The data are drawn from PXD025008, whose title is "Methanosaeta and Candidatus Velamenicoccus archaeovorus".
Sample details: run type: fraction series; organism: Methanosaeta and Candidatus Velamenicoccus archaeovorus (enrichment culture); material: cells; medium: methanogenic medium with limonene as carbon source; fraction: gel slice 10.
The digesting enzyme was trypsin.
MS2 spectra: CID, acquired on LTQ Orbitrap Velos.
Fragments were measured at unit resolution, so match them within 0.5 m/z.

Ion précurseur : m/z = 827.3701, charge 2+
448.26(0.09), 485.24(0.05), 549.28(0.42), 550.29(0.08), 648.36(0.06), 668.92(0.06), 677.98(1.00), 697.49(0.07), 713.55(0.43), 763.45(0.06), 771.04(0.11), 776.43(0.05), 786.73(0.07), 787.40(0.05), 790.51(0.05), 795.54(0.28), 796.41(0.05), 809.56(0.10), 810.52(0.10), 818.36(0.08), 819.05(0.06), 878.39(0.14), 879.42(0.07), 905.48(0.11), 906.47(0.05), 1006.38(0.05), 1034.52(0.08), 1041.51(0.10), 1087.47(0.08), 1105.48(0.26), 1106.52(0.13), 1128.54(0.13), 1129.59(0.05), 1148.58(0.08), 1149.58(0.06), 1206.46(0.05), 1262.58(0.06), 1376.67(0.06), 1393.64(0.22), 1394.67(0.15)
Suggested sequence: IM(+15.99)MNNEDNDITLSK
Chance of being right: 0.90
Mods: oxidation on M2; Formula: C66H112N18O27S2; Theoretical neutral mass: 1652.7386 Da; Matched intensity: 25%; Cleavages seen: 8 of 13; Cleavage: one end was not made by the enzyme
Fragment annotation:
- y12, 1393.64
- y12 iso1, 1394.67
- y13++, 771.04
- y8, 905.48
- y4, 448.26
- precursor-H2O++, 818.36
- y10, 1148.58
- y9, 1034.52
- y12++, 697.49
- y11, 1262.58
- y12-NH3, 1376.67
- y10 iso1, 1149.58
- y7, 790.51
- b10, 1206.46
- y8 iso1, 906.47